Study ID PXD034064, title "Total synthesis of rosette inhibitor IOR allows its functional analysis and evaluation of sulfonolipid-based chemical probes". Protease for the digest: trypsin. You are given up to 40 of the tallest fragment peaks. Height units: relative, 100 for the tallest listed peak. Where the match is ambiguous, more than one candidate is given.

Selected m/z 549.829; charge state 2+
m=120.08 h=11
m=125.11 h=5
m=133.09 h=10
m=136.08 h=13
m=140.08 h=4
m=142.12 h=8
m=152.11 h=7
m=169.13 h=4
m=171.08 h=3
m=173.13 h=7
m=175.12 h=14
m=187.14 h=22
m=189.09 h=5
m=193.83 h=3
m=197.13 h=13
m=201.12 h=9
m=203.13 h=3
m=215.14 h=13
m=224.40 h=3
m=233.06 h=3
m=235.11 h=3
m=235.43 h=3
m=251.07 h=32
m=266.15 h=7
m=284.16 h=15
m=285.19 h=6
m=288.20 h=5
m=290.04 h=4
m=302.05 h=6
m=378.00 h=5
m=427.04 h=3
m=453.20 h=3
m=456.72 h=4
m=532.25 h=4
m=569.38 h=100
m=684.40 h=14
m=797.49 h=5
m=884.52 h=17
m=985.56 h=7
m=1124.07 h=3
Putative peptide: LTSLDPALIR
ID confidence: high
Lower-ranked matches: none close
Calculated monoisotopic mass: 1097.6445 Da
Bond coverage: 7 of 9
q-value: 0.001
Protein match: Tetratricopeptide repeat protein (GCM10007049_28200, A0A918Q755)
Location: 495-504
Species: Echinicola pacifica
Matched peaks:
mz,ion
171.08,internal-TS-18
173.13,internal-SL-28
175.12,y1
187.14,a2
189.09,internal-TS
197.13,b2-18
201.12,internal-SL
215.14,b2
284.16,b3-18
285.19,y5(2+)
288.20,y2
569.38,y5
684.40,y6
797.49,y7
884.52,y8
985.56,y9